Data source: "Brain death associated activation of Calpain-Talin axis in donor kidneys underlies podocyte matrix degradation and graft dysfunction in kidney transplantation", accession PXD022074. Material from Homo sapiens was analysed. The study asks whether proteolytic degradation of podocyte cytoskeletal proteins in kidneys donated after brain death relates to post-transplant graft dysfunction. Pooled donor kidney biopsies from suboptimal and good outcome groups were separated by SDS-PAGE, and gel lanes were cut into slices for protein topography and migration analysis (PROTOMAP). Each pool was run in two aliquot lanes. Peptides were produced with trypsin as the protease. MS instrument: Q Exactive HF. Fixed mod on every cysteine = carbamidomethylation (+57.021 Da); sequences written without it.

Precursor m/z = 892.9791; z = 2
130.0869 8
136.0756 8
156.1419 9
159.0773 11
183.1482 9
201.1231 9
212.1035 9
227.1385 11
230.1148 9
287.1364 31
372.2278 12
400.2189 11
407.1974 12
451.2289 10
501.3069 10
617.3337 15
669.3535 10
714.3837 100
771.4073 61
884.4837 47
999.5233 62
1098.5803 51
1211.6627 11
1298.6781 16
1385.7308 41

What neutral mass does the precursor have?
The m/z less the proton mass (1.00728), all multiplied by 2, is 1783.944 Da.

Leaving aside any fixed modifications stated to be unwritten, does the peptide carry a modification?
Nope.

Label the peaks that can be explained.
407.20 -> y3 +MEK, 617.33 -> y5 +PL, 714.38 -> y6 +P, 771.41 -> y7 +G, 884.48 -> y8 +L, 999.52 -> y9 +D, 1098.58 -> y10 +V, 1211.66 -> y11 +L, 1298.68 -> y12 +S, 1385.73 -> y13 +S, 159.08 -> b2 +SA, 230.11 -> b3 +A, 287.14 -> b4 +G, 400.22 -> b5 +L, 130.09 -> y1-NH3, 212.10 -> b3-H2O, 669.35 -> b8-H2O, 201.12 -> int. LS

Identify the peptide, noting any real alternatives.
SAAGLSSLVDLGPPLMEK
Estimated confidence: very strong

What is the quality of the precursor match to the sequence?
We calculate m/z 892.9768, so the error is +2.6 ppm.

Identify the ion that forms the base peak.
m/z 714.3837 is due to y6, that is, the last 6 residues (PPLMEK), charge 1+.

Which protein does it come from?
Sickle tail protein homolog (KIAA1217, Q5T5P2), residues 526 to 543.